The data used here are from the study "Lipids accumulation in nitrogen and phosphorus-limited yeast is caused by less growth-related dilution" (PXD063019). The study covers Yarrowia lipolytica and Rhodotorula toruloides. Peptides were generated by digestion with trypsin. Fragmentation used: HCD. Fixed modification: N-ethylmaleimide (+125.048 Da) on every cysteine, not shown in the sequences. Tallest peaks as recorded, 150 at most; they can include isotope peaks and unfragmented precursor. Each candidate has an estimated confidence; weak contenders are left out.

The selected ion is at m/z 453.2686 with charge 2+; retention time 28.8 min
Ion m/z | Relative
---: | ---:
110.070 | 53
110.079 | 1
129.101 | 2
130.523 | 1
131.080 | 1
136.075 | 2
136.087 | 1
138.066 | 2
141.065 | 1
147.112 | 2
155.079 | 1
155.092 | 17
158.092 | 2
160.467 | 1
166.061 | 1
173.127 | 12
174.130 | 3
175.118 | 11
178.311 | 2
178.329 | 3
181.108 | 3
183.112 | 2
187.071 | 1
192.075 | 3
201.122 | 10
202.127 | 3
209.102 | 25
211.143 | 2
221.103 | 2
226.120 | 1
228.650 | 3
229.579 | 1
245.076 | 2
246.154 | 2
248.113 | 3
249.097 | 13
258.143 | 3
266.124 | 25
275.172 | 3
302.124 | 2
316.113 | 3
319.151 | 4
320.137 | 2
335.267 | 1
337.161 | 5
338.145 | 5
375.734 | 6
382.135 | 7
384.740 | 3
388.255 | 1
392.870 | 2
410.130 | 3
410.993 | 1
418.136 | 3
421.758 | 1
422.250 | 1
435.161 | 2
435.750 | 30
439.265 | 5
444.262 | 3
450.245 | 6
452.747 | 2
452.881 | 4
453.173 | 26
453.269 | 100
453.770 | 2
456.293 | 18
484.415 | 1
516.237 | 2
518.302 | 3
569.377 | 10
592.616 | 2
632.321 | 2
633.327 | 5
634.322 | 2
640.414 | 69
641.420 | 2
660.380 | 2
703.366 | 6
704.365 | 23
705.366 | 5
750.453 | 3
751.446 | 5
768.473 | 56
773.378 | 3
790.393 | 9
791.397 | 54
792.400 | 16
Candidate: HQALPLAR
Confidence: very strong
Also possible: none in contention
Modifications: none | Theoretical neutral mass: 904.5243 Da | Explained intensity: 54% | Bond coverage: 6 of 7 | Measured neutral mass: 904.523 Da
Fragment assignments: 110.070 [immonium H], 158.092 [y(1)-NH3+], 175.118 [y(1)+], 211.143 [internal LP], 228.650 [y(4)++], 246.154 [y(2)+], 248.113 [b(2)-H2O+], 249.097 [b(2)-NH3+], 266.124 [b(2)+], 319.151 [b(3)-H2O+], 320.137 [b(3)-NH3+], 337.161 [b(3)+], 384.740 [y(7)++], 422.250 [a(4)+], 439.265 [y(4)-NH3+], 444.262 [prec-H2O++], 450.245 [b(4)+], 453.269 [prec++], 453.770 [prec++ isotope], 456.293 [y(4)+], 569.377 [y(5)+], 640.414 [y(6)+], 641.420 [y(6)+ isotope], 660.380 [b(6)+], 751.446 [y(7)-NH3+], 768.473 [y(7)+]